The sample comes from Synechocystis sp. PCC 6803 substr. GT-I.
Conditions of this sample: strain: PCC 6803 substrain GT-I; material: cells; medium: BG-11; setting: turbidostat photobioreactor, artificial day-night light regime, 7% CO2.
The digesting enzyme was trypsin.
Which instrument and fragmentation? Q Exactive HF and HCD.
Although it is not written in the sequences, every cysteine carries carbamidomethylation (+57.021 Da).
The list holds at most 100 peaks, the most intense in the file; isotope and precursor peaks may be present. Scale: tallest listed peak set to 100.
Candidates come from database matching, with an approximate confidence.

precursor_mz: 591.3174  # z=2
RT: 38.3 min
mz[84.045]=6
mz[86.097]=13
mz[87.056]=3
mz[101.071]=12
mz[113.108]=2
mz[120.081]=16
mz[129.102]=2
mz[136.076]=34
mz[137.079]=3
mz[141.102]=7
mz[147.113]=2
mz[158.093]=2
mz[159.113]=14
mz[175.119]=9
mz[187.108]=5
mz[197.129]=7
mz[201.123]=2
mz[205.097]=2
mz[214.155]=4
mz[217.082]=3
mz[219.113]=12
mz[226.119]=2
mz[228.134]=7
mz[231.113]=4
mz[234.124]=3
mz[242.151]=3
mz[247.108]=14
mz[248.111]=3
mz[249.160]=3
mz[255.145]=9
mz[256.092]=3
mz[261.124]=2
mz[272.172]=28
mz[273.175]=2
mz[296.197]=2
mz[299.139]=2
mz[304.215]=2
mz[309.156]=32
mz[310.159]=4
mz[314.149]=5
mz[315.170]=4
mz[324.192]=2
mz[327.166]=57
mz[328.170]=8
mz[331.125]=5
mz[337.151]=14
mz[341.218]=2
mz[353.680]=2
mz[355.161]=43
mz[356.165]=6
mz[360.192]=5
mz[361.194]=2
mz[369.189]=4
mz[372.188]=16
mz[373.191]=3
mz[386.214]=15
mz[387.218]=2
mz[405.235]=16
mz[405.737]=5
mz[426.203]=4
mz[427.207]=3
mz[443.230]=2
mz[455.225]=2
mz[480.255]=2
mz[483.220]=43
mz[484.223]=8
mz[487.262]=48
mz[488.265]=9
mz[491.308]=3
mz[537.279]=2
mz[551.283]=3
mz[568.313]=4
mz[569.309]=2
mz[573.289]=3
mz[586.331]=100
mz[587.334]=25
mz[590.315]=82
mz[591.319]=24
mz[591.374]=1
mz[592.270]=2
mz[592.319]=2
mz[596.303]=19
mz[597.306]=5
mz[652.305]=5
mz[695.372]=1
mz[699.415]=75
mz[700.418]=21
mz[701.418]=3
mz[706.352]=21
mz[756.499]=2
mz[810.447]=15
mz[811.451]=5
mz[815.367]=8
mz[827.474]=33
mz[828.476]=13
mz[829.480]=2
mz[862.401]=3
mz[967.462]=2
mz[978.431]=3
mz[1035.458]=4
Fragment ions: {"84.045": "a1", "86.097": "immonium L/I", "87.056": "immonium N", "101.071": "immonium Q", "158.093": "y1-NH3", "159.113": "internal SV-CO", "175.119": "y1", "187.108": "internal SV", "201.123": "internal VT", "214.155": "internal QI-CO", "228.134": "internal VQ", "242.151": "internal QI", "255.145": "y2-NH3", "256.092": "b3", "272.172": "y2", "273.175": "y2 isotope", "327.166": "a4", "328.170": "a4 isotope", "337.151": "b4-H2O", "341.218": "internal VQI", "355.161": "b4", "356.165": "b4 isotope", "369.189": "y3-NH3", "372.188": "internal GSVQ", "373.191": "internal GSVQ isotope", "386.214": "y3", "387.218": "y3 isotope", "405.235": "y7-H2O^2+", "405.737": "y7-H2O^2+ isotope", "455.225": "a5", "483.220": "b5", "484.223": "b5 isotope", "487.262": "y4", "488.265": "y4 isotope", "568.313": "a6", "569.309": "y5-NH3", "586.331": "y5", "587.334": "y5 isotope", "591.319": "precursor^2+", "596.303": "b6", "597.306": "b6 isotope", "695.372": "b7", "699.415": "y6", "700.418": "y6 isotope", "701.418": "y6 2nd isotope", "810.447": "y7-NH3", "811.451": "y7-NH3 isotope", "827.474": "y7", "828.476": "y7 isotope", "829.480": "y7 2nd isotope"}
Ranking:
1. [-17.0265]-QGSVQIVTNPR: 0.99
Mods: cyclisation to pyroglutamate on the N-terminus
Elemental formula: C50H84N16O17
Theoretical neutral mass: 1180.6200 Da
Mass error: +0.2 ppm
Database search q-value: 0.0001
Protein match: Ssr1600 protein (ssr1600, P74326)
Organism: Synechocystis sp.
Neutral mass: 1180.620 Da
Probably mixed in: FGYYDQSFR (2+, m/z 591.76): b2 205.097, y4 537.279, y5 652.305, y6 815.367, y7 978.431, y8 1035.458